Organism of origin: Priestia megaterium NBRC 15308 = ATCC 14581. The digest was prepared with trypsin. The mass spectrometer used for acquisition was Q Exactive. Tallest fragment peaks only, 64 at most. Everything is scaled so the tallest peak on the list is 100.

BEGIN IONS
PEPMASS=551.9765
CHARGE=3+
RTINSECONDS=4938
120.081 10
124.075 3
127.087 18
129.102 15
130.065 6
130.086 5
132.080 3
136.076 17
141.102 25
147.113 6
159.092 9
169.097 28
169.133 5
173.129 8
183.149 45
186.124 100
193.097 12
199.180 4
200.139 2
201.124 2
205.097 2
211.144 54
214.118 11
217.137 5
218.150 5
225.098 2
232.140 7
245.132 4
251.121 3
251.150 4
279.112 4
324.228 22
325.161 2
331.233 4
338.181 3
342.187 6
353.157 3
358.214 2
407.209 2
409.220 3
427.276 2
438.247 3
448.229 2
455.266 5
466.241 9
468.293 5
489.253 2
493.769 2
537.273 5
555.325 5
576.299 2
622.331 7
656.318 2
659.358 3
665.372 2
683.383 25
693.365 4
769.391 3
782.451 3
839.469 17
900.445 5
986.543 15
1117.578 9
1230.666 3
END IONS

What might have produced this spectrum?
NVPLIMFGVGASHLAK
Confidence: 0.99

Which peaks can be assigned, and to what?
immonium F at 120.081; y1-18 at 129.102; y1-17 at 130.086; y1 at 147.113; a2 at 186.124; y2-18 at 200.139; y2-17 at 201.124; b2 at 214.118; y2 at 218.150; PLI internal at 324.228; y3 at 331.233; SHL internal at 338.181; GASH internal at 353.157; LIM internal at 358.214; ASHL internal at 409.220; PLIM internal at 455.266; y4 at 468.293; y10^2 at 493.769; y5 at 555.325; PLIMFG internal at 659.358; y7-18 at 665.372; y7 at 683.383; y8 at 782.451; y9 at 839.469; y10 at 986.543; y11 at 1117.578; y12 at 1230.666

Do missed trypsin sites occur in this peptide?
No.

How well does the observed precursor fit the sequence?
That is an error of +0.3 ppm, since the calculated m/z is 551.9764.

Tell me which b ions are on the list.
b2.

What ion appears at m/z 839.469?
The annotation at m/z 839.469 is y9, which stands for the last 9 residues (GVGASHLAK), charge 1+.